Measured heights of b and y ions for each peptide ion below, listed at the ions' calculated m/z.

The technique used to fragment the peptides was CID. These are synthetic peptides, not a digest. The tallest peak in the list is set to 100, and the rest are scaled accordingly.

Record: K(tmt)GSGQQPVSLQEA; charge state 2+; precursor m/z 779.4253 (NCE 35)
m=347.156 h=8 (y3)
m=415.287 h=2 (b2)
m=460.240 h=4 (y4)
m=502.319 h=2 (b3)
m=506.293 h=6 (b8^2+)
m=547.272 h=10 (y5)
m=549.809 h=4 (b9^2+)
m=559.340 h=2 (b4)
m=606.351 h=16 (b10^2+)
m=646.341 h=6 (y6)
m=670.380 h=57 (b11^2+)
m=687.399 h=13 (b5)
m=734.901 h=100 (b12^2+)
m=743.393 h=93 (y7)
m=815.457 h=97 (b6)
m=871.452 h=8 (y8)
m=1011.578 h=68 (b8)
m=1056.532 h=3 (y10)
m=1098.610 h=14 (b9)
m=1143.564 h=1 (y11)
m=1211.695 h=35 (b10)
m=1339.753 h=1 (b11)

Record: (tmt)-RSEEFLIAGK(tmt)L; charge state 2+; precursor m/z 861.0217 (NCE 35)
m=386.271 h=4 (b1)
m=473.303 h=2 (b2)
m=489.360 h=12 (y2)
m=546.381 h=13 (y3)
m=552.816 h=1 (b7^2+)
m=560.352 h=2 (y8^2+)
m=588.335 h=5 (b8^2+)
m=602.346 h=16 (b3)
m=617.418 h=20 (y4)
m=668.390 h=3 (y10^2+)
m=730.502 h=100 (y5)
m=731.389 h=23 (b4)
m=795.474 h=92 (b10^2+)
m=843.586 h=50 (y6)
m=878.457 h=3 (b5)
m=990.655 h=13 (y7)
m=991.541 h=11 (b6)
m=1104.625 h=10 (b7)
m=1119.698 h=9 (y8)
m=1175.662 h=6 (b8)
m=1232.684 h=3 (b9)
m=1248.740 h=2 (y9)
m=1335.772 h=6 (y10)

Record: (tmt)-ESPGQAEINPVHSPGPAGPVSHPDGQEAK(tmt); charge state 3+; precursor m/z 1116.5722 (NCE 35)
m=359.213 h=3 (b1)
m=376.276 h=5 (y1)
m=446.245 h=8 (b2)
m=447.313 h=10 (y2)
m=487.261 h=2 (y7^2+)
m=555.791 h=2 (y8^2+)
m=576.355 h=5 (y3)
m=599.307 h=3 (y9^2+)
m=600.319 h=4 (b4)
m=648.841 h=1 (y10^2+)
m=697.367 h=3 (y11^2+)
m=704.414 h=5 (y4)
m=725.878 h=11 (y12^2+)
m=728.378 h=13 (b5)
m=744.886 h=14 (b12^2+)
m=761.435 h=71 (y5)
m=788.402 h=24 (b13^2+)
m=799.415 h=10 (b6)
m=809.923 h=16 (y14^2+)
m=836.928 h=3 (b14^2+)
m=838.434 h=25 (y15^2+)
m=865.439 h=7 (b15^2+)
m=876.462 h=9 (y6)
m=886.960 h=100 (y16^2+)
m=913.965 h=2 (b16^2+)
m=928.457 h=29 (b7)
m=930.476 h=36 (y17^2+)
m=949.484 h=10 (b17^2+)
m=973.515 h=77 (y7)
m=977.995 h=7 (b18^2+)
m=999.006 h=32 (y18^2+)
m=1026.521 h=5 (b19^2+)
m=1041.541 h=23 (b8)
m=1048.540 h=3 (y19^2+)
m=1076.055 h=21 (b20^2+)
m=1097.066 h=16 (y20^2+)
m=1154.088 h=10 (y21^2+)
m=1155.584 h=49 (b9)
m=1188.101 h=31 (b22^2+)
m=1197.606 h=17 (y9)
m=1210.630 h=14 (y22^2+)
m=1236.627 h=4 (b23^2+)
m=1252.637 h=4 (b10)
m=1275.151 h=4 (y23^2+)
m=1294.141 h=58 (b24^2+)
m=1296.675 h=2 (y10)
m=1310.669 h=5 (y24^2+)
m=1322.651 h=2 (b25^2+)
m=1351.706 h=36 (b11)
m=1386.681 h=3 (b26^2+)
m=1393.727 h=12 (y11)
m=1403.209 h=4 (y26^2+)
m=1450.749 h=18 (y12)
m=1451.736 h=30 (y27^2+)
m=1486.720 h=10 (b28^2+)
m=1488.764 h=26 (b12)
m=1495.252 h=8 (y28^2+)
m=1521.786 h=2 (y13)
m=1575.797 h=24 (b13)
m=1618.839 h=7 (y14)
m=1675.860 h=6 (y15)
m=1729.871 h=3 (b15)
m=1772.913 h=22 (y16)
m=1859.945 h=5 (y17)
m=1997.004 h=2 (y18)